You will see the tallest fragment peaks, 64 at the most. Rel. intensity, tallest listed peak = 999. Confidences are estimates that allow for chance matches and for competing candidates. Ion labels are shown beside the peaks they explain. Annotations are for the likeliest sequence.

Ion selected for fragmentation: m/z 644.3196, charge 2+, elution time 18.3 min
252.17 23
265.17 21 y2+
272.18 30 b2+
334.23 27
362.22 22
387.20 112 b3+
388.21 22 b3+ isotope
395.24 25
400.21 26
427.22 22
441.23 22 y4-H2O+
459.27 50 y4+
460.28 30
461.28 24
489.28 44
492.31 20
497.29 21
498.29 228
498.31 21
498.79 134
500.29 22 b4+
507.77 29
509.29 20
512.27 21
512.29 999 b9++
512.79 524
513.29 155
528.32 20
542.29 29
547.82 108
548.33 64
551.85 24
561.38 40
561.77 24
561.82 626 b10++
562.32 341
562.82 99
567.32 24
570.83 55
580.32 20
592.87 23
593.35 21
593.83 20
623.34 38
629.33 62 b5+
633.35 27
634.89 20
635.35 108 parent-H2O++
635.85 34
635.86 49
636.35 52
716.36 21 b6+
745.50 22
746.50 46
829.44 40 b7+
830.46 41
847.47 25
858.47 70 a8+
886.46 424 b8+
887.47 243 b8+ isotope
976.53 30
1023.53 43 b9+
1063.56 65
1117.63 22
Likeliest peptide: RDDLESLGHVF (confidence 90%)
Molecular formula: C56H86N16O19
Calculated mass: 1286.6255 Da
Mass error: -0.7 ppm
Matched intensity: 51%
Bonds covered: 9 of 10
From protein: Casein kinase I homolog 3 (YCK3, P39962)
Position in protein: 233-243
Protein's organism: Saccharomyces cerevisiae
Precursor neutral mass: 1286.625 Da
Order not fixed by the main ion series: R1-D2

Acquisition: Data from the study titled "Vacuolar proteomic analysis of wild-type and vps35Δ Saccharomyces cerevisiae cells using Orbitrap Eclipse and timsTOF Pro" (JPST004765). The sample was obtained from Saccharomyces cerevisiae. Recorded for this sample: strain: BY4741; material: isolated vacuoles; genotype: wild type; time: stationary phase. Digested with trypsin. Low-resolution MS/MS; allow 0.5 m/z on fragment masses.